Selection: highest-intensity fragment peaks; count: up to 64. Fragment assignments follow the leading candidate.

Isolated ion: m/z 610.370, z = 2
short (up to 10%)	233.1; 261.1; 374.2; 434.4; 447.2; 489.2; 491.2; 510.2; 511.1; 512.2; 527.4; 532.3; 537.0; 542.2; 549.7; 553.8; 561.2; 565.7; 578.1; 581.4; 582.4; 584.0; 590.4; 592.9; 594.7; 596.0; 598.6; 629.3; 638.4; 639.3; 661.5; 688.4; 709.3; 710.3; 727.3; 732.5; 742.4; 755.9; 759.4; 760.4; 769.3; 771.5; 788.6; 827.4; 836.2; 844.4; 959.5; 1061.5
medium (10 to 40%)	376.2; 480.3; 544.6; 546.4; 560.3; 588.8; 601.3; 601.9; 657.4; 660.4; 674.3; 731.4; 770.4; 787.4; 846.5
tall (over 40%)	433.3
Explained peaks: y1 +K[+229.1629] at 376.2, y2 +G at 433.3, y3 +L at 546.4, y4 +N at 660.4, y5 +A at 731.4, y6 +D at 846.5, y7 +L at 959.5, y7²⁺ at 480.3, b2 +FL at 261.1, b3 +L at 374.2, b4 +D at 489.2, b5 +A at 560.3, b6 +N at 674.3, b7 +L at 787.4, b8 +G at 844.4, b5-H2O at 542.2, b7-H2O at 769.3, b7-NH3 at 770.4, b8-NH3 at 827.4, a2 at 233.1, a5 at 532.3, a7 at 759.4, precursor-H2O²⁺ at 601.3, y2 M+1 at 434.4, b5 M+1 at 561.2, y4 M+1 at 661.5, y5 M+1 at 732.5, b7-NH3 M+1 at 771.5, b7 M+1 at 788.6
Candidate sequences:
#1 FLLDANLGK[+229.1629], 0.99
Modifications: a TMT 6/10/11-plex tag on K9; Calculated mass: 1218.7175 Da; Matched intensity: 67%; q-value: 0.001; From protein: Pyruvate kinase II (pykA, P21599); Residues: 94-102; Protein's organism: Escherichia coli; Measured neutral mass: 1218.725 Da

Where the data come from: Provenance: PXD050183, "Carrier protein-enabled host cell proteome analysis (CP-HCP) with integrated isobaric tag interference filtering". In terms of species, the sample is from Escherichia coli. DH5-alpha E. coli grown in LB, lysed, trypsin-digested, TMT-labelled and multiplexed with varying carrier proteome and BSA; analysed on Orbitrap Fusion by data-dependent MS2 or SPS-MS3 with real-time search. Experimental condition: strain: DH5-alpha; material: cell lysate digest; medium: LB broth. Proteolytic enzyme: trypsin. Fragment spectra were generated by CID and measured on Orbitrap Fusion. Expect fragment mass errors of up to 0.5 m/z.